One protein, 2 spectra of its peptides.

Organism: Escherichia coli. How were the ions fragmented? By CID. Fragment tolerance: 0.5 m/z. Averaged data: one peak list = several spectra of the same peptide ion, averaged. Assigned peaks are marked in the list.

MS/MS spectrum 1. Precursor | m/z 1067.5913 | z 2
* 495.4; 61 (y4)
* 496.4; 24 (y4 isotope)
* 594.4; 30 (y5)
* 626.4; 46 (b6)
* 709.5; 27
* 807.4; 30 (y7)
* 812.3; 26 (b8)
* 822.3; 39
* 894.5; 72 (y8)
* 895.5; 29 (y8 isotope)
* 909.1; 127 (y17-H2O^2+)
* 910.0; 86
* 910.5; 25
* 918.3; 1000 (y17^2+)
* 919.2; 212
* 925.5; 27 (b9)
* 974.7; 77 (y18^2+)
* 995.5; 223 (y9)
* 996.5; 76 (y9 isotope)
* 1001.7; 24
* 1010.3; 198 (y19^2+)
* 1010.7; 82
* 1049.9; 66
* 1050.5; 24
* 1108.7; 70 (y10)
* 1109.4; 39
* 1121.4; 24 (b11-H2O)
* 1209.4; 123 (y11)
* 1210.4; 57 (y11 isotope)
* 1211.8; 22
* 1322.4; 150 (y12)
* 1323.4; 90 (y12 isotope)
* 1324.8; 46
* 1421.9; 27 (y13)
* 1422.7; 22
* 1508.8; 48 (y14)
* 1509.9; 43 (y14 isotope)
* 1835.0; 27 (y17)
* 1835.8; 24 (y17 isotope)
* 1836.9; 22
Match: DAIPTQSVLTITSNVVYGKK (prob. 99%)

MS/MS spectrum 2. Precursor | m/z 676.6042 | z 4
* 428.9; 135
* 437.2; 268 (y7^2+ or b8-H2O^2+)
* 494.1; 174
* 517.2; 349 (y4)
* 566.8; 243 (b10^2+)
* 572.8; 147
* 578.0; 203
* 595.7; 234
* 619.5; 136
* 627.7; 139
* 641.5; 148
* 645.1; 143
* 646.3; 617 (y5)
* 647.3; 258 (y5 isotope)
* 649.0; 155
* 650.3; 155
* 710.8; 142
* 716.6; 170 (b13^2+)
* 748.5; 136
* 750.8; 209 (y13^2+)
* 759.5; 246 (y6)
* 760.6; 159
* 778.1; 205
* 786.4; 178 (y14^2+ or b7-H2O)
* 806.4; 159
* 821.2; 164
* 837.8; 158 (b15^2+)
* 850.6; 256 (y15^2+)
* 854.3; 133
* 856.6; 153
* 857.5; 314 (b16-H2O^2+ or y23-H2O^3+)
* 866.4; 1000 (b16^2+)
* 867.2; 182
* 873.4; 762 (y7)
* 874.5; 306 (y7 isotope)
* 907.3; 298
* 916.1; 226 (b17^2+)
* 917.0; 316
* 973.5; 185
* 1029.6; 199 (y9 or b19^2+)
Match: DKLAQFTSLQADLENGVNLEQTIR (prob. 99%)

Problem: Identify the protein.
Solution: Formate acetyltransferase 1 (pflB, P09373).

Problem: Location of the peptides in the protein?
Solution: DKLAQFTSLQADLENGVNLEQTIR (196-219), DAIPTQSVLTITSNVVYGKK (597-616).

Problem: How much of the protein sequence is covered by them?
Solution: Sequence coverage is 6% (44 of 760 residues).